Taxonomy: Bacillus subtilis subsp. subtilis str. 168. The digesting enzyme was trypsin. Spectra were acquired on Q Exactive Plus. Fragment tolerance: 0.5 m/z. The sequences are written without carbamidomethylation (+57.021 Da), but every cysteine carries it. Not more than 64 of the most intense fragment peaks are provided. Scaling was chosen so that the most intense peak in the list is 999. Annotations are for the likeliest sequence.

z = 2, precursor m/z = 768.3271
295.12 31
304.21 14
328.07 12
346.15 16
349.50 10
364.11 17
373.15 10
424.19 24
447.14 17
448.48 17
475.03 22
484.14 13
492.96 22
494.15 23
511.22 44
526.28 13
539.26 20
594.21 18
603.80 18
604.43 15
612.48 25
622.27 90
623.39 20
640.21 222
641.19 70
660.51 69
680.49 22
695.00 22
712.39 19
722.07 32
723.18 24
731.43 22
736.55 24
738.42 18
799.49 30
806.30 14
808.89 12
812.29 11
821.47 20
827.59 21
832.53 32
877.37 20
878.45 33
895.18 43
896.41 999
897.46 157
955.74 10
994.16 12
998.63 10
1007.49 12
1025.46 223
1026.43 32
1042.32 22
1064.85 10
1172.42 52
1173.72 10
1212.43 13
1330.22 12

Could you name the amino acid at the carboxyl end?
Arginine [R].

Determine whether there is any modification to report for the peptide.
Yes: oxidation on M11.

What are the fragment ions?
y4 at 494.15, y7 +SAF at 799.49, y8 +P at 896.41, y9 +E at 1025.46, y10 +F at 1172.42, y11 2+ +F at 660.51, b4 at 511.22, b5 +E at 640.21, b8 +PSA at 895.18, b9 +F at 1042.32, b4-H2O at 492.96, b5-H2O at 622.27, b8-H2O at 877.37, b5-H2O M+1 at 623.39, y8 M+1 at 897.46, y9 M+1 at 1026.43

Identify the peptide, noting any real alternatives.
TDFFEPSAFDM(ox)GR
Certainty: 99%

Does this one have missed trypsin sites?
It has none.

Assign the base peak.
m/z 896.41 is labelled y8, which refers to the last 8 residues (PSAFDMGR), charge 1+.